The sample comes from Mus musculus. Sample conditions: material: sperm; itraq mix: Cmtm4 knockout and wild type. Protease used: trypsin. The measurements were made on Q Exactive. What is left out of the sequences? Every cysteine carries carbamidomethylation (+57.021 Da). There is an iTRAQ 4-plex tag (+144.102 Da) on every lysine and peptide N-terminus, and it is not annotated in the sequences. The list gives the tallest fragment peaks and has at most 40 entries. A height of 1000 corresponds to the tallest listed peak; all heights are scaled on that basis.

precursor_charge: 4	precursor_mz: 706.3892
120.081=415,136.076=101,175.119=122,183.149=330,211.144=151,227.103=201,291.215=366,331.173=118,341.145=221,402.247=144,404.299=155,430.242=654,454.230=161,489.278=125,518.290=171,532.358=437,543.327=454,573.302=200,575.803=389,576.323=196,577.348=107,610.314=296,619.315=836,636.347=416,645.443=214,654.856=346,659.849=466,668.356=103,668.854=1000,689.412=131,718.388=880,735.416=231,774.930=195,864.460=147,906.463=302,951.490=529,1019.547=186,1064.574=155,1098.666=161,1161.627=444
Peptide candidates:
1) FLNKEDDSVVLIPLSEVFQVSR (0.90)
Modified residues: only the fixed ones; Calculated monoisotopic mass: 2821.5469 Da; Error: -6.8 ppm; Backbone bonds with an ion: 14 of 21; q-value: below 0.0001
Marked peaks: 175.119 is y_1, 489.278 is y_4, 636.347 is y_5, 735.416 is y_6, 864.460 is y_7, 951.490 is y_8, 1064.574 is y_9, 1161.627 is y_10, 518.290 is b_6^2, 575.803 is b_7^2, 619.315 is b_8^2, 668.854 is b_9^2, 718.388 is b_10^2, 774.930 is b_11^2, 610.314 is b_8-H2O^2, 659.849 is b_9-H2O^2, 183.149 is int(IP-CO), 211.144 is int(IP), 402.247 is int(KE), 120.081 is imm. F